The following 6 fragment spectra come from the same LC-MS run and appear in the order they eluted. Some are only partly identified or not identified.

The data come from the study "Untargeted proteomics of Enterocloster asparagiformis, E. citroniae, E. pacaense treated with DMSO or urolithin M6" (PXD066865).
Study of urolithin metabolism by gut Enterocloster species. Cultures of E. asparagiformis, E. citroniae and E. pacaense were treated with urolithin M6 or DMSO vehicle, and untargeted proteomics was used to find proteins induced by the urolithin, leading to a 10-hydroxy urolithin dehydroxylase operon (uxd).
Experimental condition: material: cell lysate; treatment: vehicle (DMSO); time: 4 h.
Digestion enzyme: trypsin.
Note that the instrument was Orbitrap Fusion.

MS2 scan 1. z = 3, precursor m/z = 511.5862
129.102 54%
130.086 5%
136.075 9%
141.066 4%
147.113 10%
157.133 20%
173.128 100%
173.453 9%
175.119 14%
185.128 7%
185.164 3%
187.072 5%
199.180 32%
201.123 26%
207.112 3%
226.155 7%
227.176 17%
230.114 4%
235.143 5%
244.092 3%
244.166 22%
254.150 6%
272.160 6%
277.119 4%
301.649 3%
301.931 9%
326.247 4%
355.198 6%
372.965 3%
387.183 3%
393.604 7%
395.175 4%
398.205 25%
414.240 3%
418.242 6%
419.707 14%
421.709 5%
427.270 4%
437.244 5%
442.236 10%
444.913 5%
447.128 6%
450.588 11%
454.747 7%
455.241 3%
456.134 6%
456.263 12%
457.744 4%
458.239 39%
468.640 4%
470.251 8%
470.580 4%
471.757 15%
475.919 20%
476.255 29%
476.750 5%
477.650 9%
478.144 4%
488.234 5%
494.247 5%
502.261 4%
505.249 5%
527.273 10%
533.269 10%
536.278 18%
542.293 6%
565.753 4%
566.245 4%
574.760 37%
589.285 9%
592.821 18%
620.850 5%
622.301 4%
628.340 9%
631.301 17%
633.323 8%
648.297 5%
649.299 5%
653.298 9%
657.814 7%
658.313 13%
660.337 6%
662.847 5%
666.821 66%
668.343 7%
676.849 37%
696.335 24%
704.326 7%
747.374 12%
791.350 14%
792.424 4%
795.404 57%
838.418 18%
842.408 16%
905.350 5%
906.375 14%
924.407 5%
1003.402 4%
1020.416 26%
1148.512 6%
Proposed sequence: SLAIKNN(+0.98)SDTDEPK, probability 95%
Formula: C63H105N17O27 | Bond coverage: 10 of 13 | Order not shown by the fragments: S1-L2, S8-D9, D11-E12
Fragment matches: 173.128 (a2+); 666.821 (y12++); 129.102 (y1-H2O+); 574.760 (y10++); 1020.416 (y9+); 201.123 (b2+); 244.166 (y2+); 631.301 (y11++); 791.350 (y7+); 906.375 (y8+); 658.313 (y12-NH3++); 147.113 (y1+); 589.285 (y5+); 226.155 (y2-H2O+); 657.814 (y12-H2O++); 1148.512 (y10+); 355.198 (y3-H2O+); 272.160 (b3+); 254.150 (b3-H2O+); 488.234 (y4+); 130.086 (y1-NH3+); 566.245 (y10-NH3++); 622.301 (y11-H2O++); 1003.402 (y9-NH3+); 427.270 (internal AIKN); 565.753 (y10-H2O++)

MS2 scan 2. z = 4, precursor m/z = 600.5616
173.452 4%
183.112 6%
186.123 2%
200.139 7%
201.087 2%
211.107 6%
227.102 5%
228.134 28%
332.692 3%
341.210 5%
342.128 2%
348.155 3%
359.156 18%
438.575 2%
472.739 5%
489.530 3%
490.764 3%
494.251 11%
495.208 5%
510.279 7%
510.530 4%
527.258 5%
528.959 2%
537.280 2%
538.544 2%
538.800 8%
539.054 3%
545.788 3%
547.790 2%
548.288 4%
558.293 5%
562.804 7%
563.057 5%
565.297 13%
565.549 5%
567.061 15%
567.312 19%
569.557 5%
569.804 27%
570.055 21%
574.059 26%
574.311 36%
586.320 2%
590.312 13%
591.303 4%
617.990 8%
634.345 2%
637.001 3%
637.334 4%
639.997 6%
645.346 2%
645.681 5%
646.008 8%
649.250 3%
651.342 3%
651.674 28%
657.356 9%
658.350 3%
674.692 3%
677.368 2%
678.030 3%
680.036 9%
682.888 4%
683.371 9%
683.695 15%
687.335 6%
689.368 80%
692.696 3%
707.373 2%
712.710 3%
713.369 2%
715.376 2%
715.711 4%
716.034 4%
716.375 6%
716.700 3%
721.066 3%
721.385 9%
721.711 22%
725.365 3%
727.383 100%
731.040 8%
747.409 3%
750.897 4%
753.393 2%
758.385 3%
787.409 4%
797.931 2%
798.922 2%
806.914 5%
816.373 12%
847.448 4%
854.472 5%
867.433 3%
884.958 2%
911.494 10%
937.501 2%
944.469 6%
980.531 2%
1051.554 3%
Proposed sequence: no confident match

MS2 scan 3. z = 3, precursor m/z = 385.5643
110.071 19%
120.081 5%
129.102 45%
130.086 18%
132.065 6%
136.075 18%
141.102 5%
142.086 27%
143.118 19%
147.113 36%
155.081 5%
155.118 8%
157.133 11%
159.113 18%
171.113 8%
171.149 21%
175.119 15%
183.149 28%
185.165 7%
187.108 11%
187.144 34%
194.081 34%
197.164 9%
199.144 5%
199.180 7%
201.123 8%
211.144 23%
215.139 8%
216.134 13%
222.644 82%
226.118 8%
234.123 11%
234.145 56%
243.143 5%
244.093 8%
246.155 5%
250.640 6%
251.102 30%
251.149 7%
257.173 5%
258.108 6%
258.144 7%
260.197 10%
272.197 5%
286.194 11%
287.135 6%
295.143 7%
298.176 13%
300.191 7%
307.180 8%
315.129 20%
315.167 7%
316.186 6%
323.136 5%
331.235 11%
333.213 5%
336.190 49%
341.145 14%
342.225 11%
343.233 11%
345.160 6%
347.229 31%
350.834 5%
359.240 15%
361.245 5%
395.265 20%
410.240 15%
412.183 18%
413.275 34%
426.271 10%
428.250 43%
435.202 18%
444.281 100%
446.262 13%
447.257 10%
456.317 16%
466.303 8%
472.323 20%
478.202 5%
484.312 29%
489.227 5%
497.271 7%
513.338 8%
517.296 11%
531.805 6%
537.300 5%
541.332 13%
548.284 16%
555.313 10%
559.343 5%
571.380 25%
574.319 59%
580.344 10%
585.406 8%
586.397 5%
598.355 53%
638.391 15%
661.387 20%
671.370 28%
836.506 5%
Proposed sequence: K(+58.01)LLAPGADAIK, probability 75%
Fragment matches: 574.319 (y6+); 234.145 (b4-NH3++); 336.190 (y7++); 129.102 (y1-H2O+); 428.250 (y9++); 147.113 (y1+); 413.275 (b3+); 484.312 (b4+); 671.370 (y7+); 142.086 (b2-NH3++); 315.129 (internal GADA); 395.265 (b3-H2O+); 412.183 (internal PGADA); 159.113 (a1+); 130.086 (y1-NH3+); 456.317 (a4+); 638.391 (b6+); 341.145 (internal PGAD); 446.262 (y4+); 331.235 (y3+); 517.296 (y5+); 260.197 (y2+); 226.118 (internal APG); 244.093 (internal GAD); 466.303 (b4-H2O+); 300.191 (b2+); 258.108 (internal ADA); 250.640 (y5-NH3++); 272.197 (a2+)

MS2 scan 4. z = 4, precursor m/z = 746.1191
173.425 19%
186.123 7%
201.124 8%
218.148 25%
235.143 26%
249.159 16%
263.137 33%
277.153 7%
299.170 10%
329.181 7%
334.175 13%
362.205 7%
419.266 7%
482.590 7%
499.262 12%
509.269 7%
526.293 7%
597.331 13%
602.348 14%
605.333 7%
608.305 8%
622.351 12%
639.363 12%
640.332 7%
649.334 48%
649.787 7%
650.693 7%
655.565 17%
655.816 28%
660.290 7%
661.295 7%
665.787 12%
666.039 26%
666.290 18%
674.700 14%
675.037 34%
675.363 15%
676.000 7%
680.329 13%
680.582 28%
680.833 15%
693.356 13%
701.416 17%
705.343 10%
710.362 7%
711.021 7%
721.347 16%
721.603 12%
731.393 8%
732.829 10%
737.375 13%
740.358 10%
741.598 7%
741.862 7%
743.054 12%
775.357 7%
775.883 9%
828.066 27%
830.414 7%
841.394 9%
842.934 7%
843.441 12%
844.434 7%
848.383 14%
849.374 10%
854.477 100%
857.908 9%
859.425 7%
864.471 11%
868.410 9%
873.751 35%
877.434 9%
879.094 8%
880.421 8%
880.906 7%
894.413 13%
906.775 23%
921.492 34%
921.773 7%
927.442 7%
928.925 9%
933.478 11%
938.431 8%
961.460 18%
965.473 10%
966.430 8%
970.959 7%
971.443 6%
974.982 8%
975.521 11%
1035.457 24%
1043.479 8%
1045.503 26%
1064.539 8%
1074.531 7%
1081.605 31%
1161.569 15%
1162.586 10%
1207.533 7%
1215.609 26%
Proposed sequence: VYVHC[+58.0055]FLDGRDTPPESGKGYVAALEAK selected as M+1, probability 90%
Organism: Enterocloster citroniae
Fragment matches: 649.334 (y19+++); 873.751 (y24+++); 921.492 (y9+); 263.137 (b2+); 680.582 (y25++++ isotope); 655.816 (y24++++ isotope); 828.066 (y23+++); 235.143 (a2+); 218.148 (y2+); 1035.457 (b8+); 906.775 (y25+++); 655.565 (y24++++); 701.416 (y7+); 680.833 (y25++++ 2nd isotope); 602.348 (y6+); 597.331 (y12++); 334.175 (internal YVA); 680.329 (y25++++); 499.262 (b4+); 864.471 (y8+); 732.829 (b12++); 966.430 (b17++); 201.124 (y2-NH3+); 362.205 (b3+); 921.773 (b25+++); 329.181 (y3-H2O+)

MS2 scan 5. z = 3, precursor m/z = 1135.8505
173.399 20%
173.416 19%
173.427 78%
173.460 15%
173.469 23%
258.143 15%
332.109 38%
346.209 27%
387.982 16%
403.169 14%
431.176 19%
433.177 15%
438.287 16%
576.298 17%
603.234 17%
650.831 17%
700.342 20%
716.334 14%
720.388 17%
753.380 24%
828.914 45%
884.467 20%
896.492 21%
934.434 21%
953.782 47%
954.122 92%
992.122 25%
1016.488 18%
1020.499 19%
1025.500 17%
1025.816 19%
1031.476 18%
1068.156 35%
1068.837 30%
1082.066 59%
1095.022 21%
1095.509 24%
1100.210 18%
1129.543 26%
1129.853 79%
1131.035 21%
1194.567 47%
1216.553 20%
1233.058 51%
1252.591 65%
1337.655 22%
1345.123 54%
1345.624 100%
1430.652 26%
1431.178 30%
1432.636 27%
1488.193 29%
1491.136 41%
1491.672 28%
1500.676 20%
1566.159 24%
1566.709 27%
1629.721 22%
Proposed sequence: SDEVDGIWDKAESSNDLNERYELYTEAQK selected as M+1, probability 70%; SDEVDGIWDKAESSN(+0.98)DLNERYELYTEAQK, probability 20%
Organism: [Clostridium] asparagiforme
Fragment matches for the first candidate: 1345.624 (y22++ isotope); 1129.853 (precursor-NH3+++); 1345.123 (y22++); 1194.567 (y20++); 828.914 (y13++); 332.109 (b3+); 346.209 (y3+); 1432.636 (b13+); 1629.721 (b28++); 934.434 (y15-H2O++); 1216.553 (b11+); 431.176 (b4+); 576.298 (y5+); 603.234 (b6+); 650.831 (y10++); 258.143 (y2-NH3+)

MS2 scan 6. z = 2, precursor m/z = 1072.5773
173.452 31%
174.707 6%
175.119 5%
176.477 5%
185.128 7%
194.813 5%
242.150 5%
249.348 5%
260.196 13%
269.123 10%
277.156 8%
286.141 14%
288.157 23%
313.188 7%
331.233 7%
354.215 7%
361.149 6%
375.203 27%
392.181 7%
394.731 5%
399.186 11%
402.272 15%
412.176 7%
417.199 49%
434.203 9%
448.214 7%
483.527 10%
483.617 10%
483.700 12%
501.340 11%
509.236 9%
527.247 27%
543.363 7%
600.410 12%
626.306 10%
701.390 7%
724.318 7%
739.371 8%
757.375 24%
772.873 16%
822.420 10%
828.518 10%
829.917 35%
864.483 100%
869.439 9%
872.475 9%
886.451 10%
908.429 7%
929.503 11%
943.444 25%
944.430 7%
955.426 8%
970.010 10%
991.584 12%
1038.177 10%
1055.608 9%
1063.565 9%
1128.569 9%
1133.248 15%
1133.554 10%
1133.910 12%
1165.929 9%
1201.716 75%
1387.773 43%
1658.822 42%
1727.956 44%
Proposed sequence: TK(+58.01)EPGSVGEPLYLDVVAALK, probability 75%
Fragment matches: 864.483 (y17++); 1201.716 (y11+); 417.199 (b3+); 1727.956 (y17+); 1387.773 (y13+); 527.247 (internal PGSVGE); 943.444 (b9+); 757.375 (b7+); 288.157 (b2+); 772.873 (b14++); 402.272 (y4+); 286.141 (internal VGE); 260.196 (y2+); 991.584 (y9+); 600.410 (y6+); 501.340 (y5+); 399.186 (b3-H2O+); 828.518 (y8+); 822.420 (b15++); 1063.565 (precursor-H2O++); 277.156 (internal LY); 739.371 (b7-H2O+); 331.233 (y3+); 185.128 (internal AL); 701.390 (internal PLYLDV); 392.181 (internal YLD); 242.150 (internal VAA)